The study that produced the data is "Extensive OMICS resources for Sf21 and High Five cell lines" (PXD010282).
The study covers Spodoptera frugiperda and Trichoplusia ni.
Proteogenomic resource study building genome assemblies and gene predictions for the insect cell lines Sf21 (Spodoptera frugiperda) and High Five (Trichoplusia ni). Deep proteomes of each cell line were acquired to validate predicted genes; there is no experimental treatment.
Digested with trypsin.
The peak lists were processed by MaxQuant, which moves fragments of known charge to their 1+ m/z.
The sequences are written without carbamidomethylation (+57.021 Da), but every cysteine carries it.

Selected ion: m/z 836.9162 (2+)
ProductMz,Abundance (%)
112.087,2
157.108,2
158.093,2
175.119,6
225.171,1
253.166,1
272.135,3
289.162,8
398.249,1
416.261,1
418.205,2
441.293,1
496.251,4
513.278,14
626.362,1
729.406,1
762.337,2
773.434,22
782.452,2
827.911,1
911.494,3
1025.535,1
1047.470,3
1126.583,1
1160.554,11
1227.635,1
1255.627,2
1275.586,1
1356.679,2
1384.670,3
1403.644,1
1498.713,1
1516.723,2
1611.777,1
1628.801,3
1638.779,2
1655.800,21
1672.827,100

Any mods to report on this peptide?
The answer is no.

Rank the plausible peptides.
RLQDIGVENTEENR
Certainty: confident

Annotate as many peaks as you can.
| m/z | ion |
|---|---|
| 112.087 | immonium R-NH3 |
| 157.108 | y1-H2O |
| 158.093 | y1-NH3 |
| 175.119 | y1 |
| 253.166 | b2-NH3 |
| 272.135 | y2-NH3 |
| 289.162 | y2 |
| 398.249 | b3 |
| 418.205 | y3 |
| 496.251 | b4-NH3 |
| 513.278 | b4 |
| 626.362 | b5 |
| 762.337 | y6 |
| 782.452 | b7 |
| 827.911 | p-H2O(2+) |
| 911.494 | b8 |
| 1025.535 | b9 |
| 1047.470 | y9 |
| 1126.583 | b10 |
| 1160.554 | y10 |
| 1227.635 | a11 |
| 1255.627 | b11 |
| 1275.586 | y11 |
| 1356.679 | a12 |
| 1384.670 | b12 |
| 1403.644 | y12 |
| 1498.713 | b13 |
| 1516.723 | y13 |
| 1672.827 | p |